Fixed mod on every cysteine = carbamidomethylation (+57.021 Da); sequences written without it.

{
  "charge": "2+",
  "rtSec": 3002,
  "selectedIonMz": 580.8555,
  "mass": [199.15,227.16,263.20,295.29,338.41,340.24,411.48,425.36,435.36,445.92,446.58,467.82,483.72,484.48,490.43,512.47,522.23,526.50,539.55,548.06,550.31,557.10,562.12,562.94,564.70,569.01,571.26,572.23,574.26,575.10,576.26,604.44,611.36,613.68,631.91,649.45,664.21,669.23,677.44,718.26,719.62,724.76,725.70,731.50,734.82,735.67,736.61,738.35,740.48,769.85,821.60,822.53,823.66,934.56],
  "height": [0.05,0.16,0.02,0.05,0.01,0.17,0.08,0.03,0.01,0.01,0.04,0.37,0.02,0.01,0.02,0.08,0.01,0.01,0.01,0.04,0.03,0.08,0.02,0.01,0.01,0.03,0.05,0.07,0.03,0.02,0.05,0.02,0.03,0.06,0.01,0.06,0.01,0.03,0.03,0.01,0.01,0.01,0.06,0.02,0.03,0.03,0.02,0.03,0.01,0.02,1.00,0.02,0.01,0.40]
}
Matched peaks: 199.15 a2, 227.16 b2, 340.24 b3, 425.36 y3, 467.82 y8(2+), 512.47 y4, 550.31 b5, 611.36 y5, 649.45 b6, 821.60 y7, 822.53 y7 13C, 934.56 y8
Possible peptides:
- LILPLVSSYR 95%
Mods: none | Chemical formula: C55H93N13O14 | Calculated mass: 1159.6965 Da | Cleavages seen: 5 of 9

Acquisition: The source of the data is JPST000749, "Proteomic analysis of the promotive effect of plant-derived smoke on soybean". Sample details: organism: Glycine max (soybean). Digested with trypsin. Spectrometer: LTQ Orbitrap. Fragment tolerance: 0.5 m/z.